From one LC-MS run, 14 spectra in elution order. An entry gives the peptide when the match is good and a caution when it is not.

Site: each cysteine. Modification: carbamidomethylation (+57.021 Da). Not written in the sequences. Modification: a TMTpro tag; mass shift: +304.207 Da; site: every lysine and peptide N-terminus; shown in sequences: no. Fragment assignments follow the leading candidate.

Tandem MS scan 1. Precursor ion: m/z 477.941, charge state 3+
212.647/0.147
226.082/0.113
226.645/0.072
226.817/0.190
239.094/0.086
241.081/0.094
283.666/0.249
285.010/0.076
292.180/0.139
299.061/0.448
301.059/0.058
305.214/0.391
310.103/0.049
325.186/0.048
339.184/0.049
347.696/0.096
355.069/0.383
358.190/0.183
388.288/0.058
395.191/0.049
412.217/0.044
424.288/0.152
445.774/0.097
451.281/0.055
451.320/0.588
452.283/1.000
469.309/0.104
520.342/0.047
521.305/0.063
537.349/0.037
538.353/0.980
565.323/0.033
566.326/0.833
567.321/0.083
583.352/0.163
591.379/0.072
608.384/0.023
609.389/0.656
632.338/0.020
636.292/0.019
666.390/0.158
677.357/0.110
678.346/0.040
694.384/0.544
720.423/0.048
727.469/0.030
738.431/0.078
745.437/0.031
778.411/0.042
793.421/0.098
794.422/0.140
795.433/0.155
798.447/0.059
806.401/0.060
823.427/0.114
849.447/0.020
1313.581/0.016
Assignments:
- tag ion, 305.214
- a1, 424.288
- y1, 451.320
- b1, 452.283
- y2-H2O, 520.342
- y2, 538.353
- b2, 566.326
- y3-H2O, 591.379
- y3, 609.389
- a3, 666.390
- b3-NH3, 677.357
- b3, 694.384
- y4-H2O, 720.423
- y4, 738.431
- a4, 795.433
- b4-NH3, 806.401
- b4, 823.427
Match: FNQEASK, probability 0.99

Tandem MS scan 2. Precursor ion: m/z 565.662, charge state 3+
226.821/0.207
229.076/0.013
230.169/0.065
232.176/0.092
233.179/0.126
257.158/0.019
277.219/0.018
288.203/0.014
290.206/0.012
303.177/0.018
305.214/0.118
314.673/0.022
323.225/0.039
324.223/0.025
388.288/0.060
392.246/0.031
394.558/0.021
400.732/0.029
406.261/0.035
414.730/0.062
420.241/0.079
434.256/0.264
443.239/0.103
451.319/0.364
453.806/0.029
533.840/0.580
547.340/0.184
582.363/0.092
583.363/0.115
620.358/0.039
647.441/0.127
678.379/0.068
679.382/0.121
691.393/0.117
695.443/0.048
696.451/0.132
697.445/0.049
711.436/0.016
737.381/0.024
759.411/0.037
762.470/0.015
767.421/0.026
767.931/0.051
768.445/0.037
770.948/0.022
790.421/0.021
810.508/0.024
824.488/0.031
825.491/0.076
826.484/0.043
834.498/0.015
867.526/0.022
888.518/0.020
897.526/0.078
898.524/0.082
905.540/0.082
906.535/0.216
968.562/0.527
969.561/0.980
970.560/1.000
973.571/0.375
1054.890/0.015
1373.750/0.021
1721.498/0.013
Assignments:
- tag ion, 305.214
- y3^2, 324.223
- a1, 392.246
- b5^2, 414.730
- b1, 420.241
- b6^2, 443.239
- y1, 451.319
- b3, 620.358
- y3, 647.441
- b4, 691.393
- y4, 810.508
- y5, 867.526
Match: DSLAHGYPVK, probability 0.90

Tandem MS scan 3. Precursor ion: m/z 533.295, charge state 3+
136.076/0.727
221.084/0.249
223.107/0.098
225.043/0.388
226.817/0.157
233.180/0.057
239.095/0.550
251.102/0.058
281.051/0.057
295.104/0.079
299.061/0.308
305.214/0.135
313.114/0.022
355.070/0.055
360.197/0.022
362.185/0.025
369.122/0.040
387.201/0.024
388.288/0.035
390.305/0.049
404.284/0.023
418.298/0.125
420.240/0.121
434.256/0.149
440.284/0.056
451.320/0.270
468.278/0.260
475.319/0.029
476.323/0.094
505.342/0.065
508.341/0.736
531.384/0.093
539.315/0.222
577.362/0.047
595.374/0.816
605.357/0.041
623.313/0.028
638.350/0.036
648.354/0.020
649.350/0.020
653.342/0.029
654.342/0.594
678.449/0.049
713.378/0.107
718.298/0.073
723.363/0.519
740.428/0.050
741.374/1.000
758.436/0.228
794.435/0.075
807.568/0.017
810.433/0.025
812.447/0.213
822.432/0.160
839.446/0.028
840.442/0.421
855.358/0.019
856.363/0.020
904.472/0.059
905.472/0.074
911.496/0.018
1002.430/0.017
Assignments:
- imm Y, 136.076
- internal YS-CO, 223.107
- internal YS, 251.102
- tag ion, 305.214
- a1, 440.284
- y1, 451.320
- b1, 468.278
- y2, 508.341
- b2, 539.315
- y3-H2O, 577.362
- y3, 595.374
- b3, 654.342
- a4, 713.378
- b4-H2O, 723.363
- y4-H2O, 740.428
- b4, 741.374
- y4, 758.436
- a5, 812.447
- b5-H2O, 822.432
- b5, 840.442
Match: YADSVYSGK, probability 0.99

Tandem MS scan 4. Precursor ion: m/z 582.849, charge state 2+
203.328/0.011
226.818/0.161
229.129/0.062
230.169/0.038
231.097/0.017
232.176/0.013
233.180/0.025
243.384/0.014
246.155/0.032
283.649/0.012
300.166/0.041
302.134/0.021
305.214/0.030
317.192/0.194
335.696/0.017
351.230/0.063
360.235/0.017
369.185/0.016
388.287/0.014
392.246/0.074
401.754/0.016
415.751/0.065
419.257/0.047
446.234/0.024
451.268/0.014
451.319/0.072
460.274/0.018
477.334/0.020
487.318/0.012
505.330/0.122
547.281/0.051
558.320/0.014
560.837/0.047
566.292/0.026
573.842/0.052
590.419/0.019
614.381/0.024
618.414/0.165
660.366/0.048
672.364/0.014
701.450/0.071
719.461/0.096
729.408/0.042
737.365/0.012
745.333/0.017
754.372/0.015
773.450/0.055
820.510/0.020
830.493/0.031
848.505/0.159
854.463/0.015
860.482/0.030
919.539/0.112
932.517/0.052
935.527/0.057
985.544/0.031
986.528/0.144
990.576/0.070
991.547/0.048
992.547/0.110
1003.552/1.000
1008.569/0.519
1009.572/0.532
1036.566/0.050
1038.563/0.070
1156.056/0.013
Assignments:
- y2-NH3, 229.129
- y2, 246.155
- y3-NH3, 300.166
- internal TEA, 302.134
- tag ion, 305.214
- y3, 317.192
- b1, 392.246
- y4, 446.234
- a2, 477.334
- b2-H2O, 487.318
- b2, 505.330
- y5, 547.281
- parent-H2O^2, 573.842
- a3, 590.419
- b3, 618.414
- y6, 660.366
- b4-H2O, 701.450
- b4, 719.461
- y7, 773.450
- a5, 820.510
- b5-H2O, 830.493
- b5, 848.505
- b6, 919.539
- b7, 990.576
Match: SLLTEAAR, probability 0.99

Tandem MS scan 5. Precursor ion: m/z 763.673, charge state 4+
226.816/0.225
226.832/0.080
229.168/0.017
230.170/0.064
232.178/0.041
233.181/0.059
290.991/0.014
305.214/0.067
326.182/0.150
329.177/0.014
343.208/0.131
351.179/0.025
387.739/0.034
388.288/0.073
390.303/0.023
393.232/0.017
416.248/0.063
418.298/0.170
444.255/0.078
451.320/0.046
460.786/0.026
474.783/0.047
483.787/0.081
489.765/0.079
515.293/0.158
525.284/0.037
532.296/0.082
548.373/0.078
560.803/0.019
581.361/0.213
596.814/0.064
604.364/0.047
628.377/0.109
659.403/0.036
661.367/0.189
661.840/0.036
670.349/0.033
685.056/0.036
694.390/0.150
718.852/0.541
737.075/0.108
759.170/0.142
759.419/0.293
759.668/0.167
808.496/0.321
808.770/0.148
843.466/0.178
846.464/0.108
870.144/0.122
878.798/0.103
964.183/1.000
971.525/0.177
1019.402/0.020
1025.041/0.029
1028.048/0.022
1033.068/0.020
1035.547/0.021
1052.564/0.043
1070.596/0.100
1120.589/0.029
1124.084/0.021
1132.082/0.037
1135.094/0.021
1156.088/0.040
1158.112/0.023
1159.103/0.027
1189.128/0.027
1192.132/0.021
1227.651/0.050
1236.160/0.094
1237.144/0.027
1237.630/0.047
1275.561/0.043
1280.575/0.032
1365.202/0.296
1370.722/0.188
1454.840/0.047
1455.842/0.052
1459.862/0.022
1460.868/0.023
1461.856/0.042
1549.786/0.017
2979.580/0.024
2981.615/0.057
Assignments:
- tag ion, 305.214
- y3-NH3, 326.182
- y3, 343.208
- a1, 390.303
- b1, 418.298
- y4, 444.255
- b6^2, 474.783
- y5, 515.293
- b7^2, 532.296
- b2, 581.361
- b8^2, 596.814
- y6, 628.377
- b12^3, 661.367
- b13^3, 694.390
- b10^2, 718.852
- b14^3, 737.075
- parent-H2O^4, 759.170
- parent-NH3^4, 759.419
- parent-NH3^4 iso1, 759.668
- y12^2, 808.496
- b16^3, 808.770
- y8, 843.466
- b17^3, 846.464
- b18^3, 870.144
- y21^3, 878.798
- y9, 971.525
- y16^2, 1052.564
- y10, 1070.596
- y20-NH3^2, 1227.651
- y20^2, 1236.160
- b11, 1549.786
Match: LYPGGRDEEDLKVQSQLATPAR, probability 0.99

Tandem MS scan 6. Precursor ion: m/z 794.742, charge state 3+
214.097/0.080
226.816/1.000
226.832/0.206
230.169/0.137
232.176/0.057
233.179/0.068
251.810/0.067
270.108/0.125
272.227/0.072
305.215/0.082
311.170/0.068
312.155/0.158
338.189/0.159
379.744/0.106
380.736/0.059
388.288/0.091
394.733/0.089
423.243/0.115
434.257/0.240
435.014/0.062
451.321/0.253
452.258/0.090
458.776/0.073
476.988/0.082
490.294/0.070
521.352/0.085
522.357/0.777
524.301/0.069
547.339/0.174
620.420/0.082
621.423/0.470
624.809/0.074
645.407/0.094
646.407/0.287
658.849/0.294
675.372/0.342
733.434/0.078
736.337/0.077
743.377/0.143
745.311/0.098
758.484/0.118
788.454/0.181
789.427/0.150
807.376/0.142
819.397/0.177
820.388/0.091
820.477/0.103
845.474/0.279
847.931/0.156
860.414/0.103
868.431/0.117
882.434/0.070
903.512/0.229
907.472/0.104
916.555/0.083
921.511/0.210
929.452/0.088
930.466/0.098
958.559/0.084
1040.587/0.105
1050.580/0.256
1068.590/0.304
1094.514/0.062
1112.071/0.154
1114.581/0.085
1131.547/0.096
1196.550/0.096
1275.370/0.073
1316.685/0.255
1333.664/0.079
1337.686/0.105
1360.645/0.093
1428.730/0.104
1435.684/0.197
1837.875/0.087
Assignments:
- tag ion, 305.215
- b2, 490.294
- b4, 675.372
- y6, 736.337
- y7-CH4SO, 743.377
- b5, 788.454
- y7, 807.376
- b6, 845.474
- y8-CH4SO, 929.452
- b7, 958.559
- y9, 1094.514
- y10-CH4SO, 1131.547
Match: GQQGIGISAATTWAQM(+15.99)TNAR, probability 0.90
Probable second peptide in the scan: EIVSSTFPGDMGTHVAK (3+), giving y1 451.321, y2 522.357, b2 547.339, y3 621.423, b3 646.407, b4 733.434, y4 758.484, y6 916.555, b6 921.511, b7 1068.590, y10 1316.685, b10 1337.686

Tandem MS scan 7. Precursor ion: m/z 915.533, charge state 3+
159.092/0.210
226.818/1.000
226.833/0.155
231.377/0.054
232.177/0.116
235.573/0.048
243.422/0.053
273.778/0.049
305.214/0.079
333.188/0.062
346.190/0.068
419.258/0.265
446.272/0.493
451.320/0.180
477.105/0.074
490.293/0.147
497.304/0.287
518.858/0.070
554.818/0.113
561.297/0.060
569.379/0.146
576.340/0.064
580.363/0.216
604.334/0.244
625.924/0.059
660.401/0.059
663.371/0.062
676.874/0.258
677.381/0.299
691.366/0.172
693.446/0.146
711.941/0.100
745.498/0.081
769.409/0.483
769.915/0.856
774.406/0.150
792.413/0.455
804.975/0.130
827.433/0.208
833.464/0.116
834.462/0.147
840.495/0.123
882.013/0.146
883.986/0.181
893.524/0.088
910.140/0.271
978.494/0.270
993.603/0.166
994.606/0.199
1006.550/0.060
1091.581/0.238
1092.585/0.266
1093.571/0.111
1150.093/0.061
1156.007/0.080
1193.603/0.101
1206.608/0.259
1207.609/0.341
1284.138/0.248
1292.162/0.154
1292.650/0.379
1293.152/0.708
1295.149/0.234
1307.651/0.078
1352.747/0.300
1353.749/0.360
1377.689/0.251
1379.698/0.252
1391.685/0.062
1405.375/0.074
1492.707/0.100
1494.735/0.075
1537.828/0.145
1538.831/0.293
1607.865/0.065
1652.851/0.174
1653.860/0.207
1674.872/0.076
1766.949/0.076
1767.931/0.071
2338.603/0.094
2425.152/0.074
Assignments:
- tag ion, 305.214
- y1, 451.320
- b4^2, 518.858
- b5^2, 569.379
- y2, 580.363
- y9^2, 604.334
- b6^2, 625.924
- y3, 693.446
- b8^2, 711.941
- b10^2, 804.975
- b11^2, 840.495
- b12-H2O^2, 882.013
- y5, 893.524
- y12, 1494.735
- y13, 1607.865
Match: KVTVTIGDDAATAAEIEK, probability 0.90

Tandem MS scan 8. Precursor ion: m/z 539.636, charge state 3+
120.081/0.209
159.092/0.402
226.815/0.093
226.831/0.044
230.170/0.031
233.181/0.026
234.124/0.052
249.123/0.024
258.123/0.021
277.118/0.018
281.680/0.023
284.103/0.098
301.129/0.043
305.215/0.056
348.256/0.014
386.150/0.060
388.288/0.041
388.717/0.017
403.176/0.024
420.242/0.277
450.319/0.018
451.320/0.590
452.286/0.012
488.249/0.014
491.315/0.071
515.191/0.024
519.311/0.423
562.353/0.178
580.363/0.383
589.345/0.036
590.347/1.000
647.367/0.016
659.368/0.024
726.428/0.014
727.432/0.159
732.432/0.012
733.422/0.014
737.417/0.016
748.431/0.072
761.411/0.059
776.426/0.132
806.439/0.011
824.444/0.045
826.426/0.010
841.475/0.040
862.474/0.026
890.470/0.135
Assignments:
- imm F, 120.081
- imm W, 159.092
- internal FE-CO, 249.123
- internal AW, 258.123
- internal FE, 277.118
- y2-H2O^2, 281.680
- internal WN, 301.129
- tag ion, 305.215
- b1, 420.242
- y1, 451.320
- a2, 491.315
- b2, 519.311
- a3, 562.353
- y2, 580.363
- b3, 590.347
- y3, 727.432
- a4, 748.431
- b4, 776.426
- y4-NH3, 824.444
- y4, 841.475
- a5, 862.474
- b5, 890.470
Match: DVAWNFEK, probability 0.99

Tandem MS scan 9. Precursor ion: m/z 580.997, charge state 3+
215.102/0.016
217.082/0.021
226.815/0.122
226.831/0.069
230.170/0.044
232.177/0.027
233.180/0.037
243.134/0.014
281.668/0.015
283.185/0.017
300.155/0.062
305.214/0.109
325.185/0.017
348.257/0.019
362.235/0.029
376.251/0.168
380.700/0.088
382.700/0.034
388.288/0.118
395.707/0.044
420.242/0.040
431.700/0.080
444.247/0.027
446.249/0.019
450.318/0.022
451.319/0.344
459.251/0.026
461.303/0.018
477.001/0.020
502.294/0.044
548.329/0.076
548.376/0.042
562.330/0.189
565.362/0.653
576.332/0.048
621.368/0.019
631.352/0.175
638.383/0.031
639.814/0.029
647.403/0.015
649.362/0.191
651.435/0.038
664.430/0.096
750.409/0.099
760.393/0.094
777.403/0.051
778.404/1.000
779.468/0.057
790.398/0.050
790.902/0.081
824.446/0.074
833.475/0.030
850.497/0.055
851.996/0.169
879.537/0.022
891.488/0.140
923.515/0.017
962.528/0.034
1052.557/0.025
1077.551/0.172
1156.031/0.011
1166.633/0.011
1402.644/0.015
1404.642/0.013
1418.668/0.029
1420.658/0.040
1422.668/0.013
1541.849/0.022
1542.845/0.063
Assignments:
- internal DV, 215.102
- internal SE, 217.082
- internal EL, 243.134
- y2^2, 283.185
- internal LAD, 300.155
- tag ion, 305.214
- a1, 348.257
- b1, 376.251
- y1, 451.319
- b2, 562.330
- y2, 565.362
- a3, 621.368
- b3-H2O, 631.352
- y3-NH3, 647.403
- b3, 649.362
- y3, 664.430
- a4, 750.409
- b4-H2O, 760.393
- b4, 778.404
- y5-NH3, 833.475
- y5, 850.497
- b5, 891.488
- b6, 962.528
- b7, 1077.551
Match: AWSELADVNK, probability 0.99

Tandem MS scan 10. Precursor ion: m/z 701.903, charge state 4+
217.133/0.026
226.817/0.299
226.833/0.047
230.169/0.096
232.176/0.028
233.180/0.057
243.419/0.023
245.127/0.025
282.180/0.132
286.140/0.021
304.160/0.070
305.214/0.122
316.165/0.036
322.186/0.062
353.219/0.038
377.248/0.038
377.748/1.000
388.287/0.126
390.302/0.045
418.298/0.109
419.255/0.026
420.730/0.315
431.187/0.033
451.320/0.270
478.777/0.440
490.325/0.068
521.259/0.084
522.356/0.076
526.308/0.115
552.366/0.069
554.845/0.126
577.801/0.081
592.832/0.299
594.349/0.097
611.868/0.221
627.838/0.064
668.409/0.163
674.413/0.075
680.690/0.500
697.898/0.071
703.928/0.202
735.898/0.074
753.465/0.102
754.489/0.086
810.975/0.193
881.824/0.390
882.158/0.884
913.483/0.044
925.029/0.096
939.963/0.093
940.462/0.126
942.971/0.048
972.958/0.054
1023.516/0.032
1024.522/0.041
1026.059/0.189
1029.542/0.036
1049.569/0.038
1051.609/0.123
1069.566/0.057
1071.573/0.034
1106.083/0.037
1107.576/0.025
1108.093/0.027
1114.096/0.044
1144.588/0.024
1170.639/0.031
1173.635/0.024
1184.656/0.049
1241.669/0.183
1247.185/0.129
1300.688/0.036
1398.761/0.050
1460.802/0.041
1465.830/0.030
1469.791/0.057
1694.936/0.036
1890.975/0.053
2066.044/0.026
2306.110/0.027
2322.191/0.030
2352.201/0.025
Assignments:
- internal AVD, 286.140
- tag ion, 305.214
- y3^2, 377.748
- a1, 390.302
- b1, 418.298
- y1, 451.320
- y5^2, 478.777
- b3^2, 490.325
- b4^2, 554.845
- y7^2, 592.832
- b5^2, 611.868
- b6^2, 668.409
- b7^2, 703.928
- b8^2, 753.465
- y3, 754.489
- b9^2, 810.975
- y13^2, 913.483
- b11^2, 925.029
- b13^2, 1026.059
- y6, 1071.573
- y7, 1184.656
- y9, 1398.761
- y10, 1469.791
Match: LEKENLAVDLDSDFRK, probability 0.99

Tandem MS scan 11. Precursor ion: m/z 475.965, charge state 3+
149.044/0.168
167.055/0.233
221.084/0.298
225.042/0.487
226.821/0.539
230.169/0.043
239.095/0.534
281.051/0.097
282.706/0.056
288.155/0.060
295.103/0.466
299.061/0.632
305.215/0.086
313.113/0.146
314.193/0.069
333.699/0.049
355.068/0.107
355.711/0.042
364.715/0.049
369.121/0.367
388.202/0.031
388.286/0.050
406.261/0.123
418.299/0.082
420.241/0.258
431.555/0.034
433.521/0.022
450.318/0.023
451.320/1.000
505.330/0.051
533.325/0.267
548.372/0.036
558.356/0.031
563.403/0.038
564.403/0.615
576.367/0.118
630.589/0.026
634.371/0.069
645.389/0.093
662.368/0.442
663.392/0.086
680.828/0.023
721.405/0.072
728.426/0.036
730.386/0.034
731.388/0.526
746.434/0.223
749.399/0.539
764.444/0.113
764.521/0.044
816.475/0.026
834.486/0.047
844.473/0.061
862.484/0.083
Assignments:
- y2^2, 282.706
- tag ion, 305.215
- b1, 420.241
- y1, 451.320
- a2, 505.330
- b2, 533.325
- y2, 564.403
- a3, 634.371
- b3, 662.368
- a4, 721.405
- b4-H2O, 731.388
- b4, 749.399
- y4, 764.521
- a5, 834.486
- b5-H2O, 844.473
- b5, 862.484
Match: DLESILK, probability 0.70; alternatively DLESLIK, probability 0.20
The I/L forms fit the peaks equally well.

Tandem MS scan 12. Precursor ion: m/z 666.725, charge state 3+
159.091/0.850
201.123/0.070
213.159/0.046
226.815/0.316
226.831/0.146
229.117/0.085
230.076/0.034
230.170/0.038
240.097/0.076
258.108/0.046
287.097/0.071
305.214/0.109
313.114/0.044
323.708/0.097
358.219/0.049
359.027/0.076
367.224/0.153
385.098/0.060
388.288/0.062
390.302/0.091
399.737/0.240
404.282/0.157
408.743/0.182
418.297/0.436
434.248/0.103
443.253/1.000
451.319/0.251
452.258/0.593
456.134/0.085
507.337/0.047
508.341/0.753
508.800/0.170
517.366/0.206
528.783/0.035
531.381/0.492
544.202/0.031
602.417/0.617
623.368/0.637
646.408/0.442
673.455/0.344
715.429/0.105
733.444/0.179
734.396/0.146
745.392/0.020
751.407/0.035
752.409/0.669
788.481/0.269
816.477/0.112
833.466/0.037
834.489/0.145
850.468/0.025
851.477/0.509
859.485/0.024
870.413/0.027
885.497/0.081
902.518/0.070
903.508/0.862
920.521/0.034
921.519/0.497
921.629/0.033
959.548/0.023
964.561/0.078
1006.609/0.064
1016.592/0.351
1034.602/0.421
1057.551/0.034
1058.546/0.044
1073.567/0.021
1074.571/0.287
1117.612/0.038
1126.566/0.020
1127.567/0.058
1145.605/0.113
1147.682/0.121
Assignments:
- internal SL, 201.123
- internal IV, 213.159
- internal VE, 229.117
- tag ion, 305.214
- b1, 404.282
- y1, 451.319
- y2, 508.341
- b2, 517.366
- y3, 623.368
- b3, 646.408
- b4-H2O, 715.429
- b4, 733.444
- y4-H2O, 734.396
- y4, 752.409
- b5-H2O, 816.477
- y5-H2O, 833.466
- b5, 834.489
- y5, 851.477
- b6-H2O, 903.508
- b6, 921.519
- y6, 964.561
- a7, 1006.609
- b7-H2O, 1016.592
- b7, 1034.602
- b8, 1147.682
Match: VLESTSLIVEDGK, probability 0.99

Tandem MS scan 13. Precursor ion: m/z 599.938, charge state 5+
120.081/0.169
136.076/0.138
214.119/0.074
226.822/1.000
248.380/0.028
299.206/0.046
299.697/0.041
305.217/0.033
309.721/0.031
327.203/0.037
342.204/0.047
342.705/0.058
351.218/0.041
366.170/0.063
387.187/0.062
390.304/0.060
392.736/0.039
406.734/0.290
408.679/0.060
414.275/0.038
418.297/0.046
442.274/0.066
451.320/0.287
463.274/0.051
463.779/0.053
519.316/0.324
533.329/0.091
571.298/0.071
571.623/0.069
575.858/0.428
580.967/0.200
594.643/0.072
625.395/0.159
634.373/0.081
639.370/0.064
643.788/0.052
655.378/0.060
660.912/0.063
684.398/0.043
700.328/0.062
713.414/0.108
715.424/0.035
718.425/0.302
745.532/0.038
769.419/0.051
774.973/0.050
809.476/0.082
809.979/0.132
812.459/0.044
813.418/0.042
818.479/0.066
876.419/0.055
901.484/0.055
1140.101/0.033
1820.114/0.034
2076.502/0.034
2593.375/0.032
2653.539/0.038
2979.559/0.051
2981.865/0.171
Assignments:
- imm F, 120.081
- imm Y, 136.076
- y2^2, 299.697
- tag ion, 305.217
- internal EIV, 342.204
- internal ADLS, 387.187
- y1, 451.320
- b5^2, 519.316
- b6^2, 575.858
- b7^2, 625.395
- b8^2, 660.912
- y3, 713.414
- b9^2, 718.425
- b10^2, 774.973
- y4-NH3, 809.476
- b11-NH3^2, 809.979
- b11^2, 818.479
Match: KGGGEIVADLSYQAGDIDFK, probability 0.99

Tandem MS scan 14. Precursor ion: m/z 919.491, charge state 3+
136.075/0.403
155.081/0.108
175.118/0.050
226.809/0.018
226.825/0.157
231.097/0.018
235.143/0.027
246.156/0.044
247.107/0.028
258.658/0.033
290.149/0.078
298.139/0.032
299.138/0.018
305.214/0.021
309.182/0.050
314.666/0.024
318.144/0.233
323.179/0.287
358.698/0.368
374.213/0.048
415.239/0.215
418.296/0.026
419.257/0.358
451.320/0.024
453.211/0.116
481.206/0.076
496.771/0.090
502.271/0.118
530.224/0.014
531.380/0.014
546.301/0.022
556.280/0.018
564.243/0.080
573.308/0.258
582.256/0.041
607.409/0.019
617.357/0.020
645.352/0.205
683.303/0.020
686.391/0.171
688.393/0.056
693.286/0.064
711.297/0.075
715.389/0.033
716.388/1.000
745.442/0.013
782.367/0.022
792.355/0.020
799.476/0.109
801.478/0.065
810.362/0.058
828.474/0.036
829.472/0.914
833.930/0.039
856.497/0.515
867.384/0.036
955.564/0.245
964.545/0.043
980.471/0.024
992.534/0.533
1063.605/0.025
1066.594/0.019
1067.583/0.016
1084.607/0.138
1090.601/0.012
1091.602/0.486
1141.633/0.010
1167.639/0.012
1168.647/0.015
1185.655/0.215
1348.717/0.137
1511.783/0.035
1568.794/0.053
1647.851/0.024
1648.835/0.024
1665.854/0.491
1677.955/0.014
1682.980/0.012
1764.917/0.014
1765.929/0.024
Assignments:
- imm Y, 136.075
- internal PG, 155.081
- y1, 175.118
- internal TE, 231.097
- y2, 246.156
- internal PEA, 298.139
- tag ion, 305.214
- internal PGY, 318.144
- y3, 374.213
- b1, 419.257
- internal PGYY, 481.206
- y4, 502.271
- y5-NH3, 556.280
- y5, 573.308
- internal PGYYT, 582.256
- a3, 617.357
- b3, 645.352
- y6, 686.391
- a4, 688.393
- internal PGYYTE, 711.297
- b4, 716.388
- y7, 799.476
- a5, 801.478
- b5, 829.472
- y8, 856.497
- y9, 955.564
- a6, 964.545
- b6, 992.534
- a7, 1063.605
- y10-H2O, 1066.594
- y10-NH3, 1067.583
- y10, 1084.607
- b7, 1091.602
- y11-H2O, 1167.639
- y11-H2O iso1, 1168.647
- y11, 1185.655
- y12, 1348.717
- y13, 1511.783
- y14, 1568.794
- y15-H2O, 1647.851
- y15-NH3, 1648.835
- y15, 1665.854
- y16, 1764.917
- y16 iso1, 1765.929
Match: NPEAIYVPGYYTEVGLIAQQAR, probability 0.99

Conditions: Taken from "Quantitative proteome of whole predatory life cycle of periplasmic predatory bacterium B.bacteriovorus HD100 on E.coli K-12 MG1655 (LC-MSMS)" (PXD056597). The biological material was derived from Bdellovibrio bacteriovorus HD100. Conditions of this sample: strain: HD100 and K-12 MG1655; material: cell pellet; genotype: wild type; medium: Ca/HEPES buffer. Proteins were subjected to digestion with trypsin. Which instrument? Orbitrap Fusion Lumos.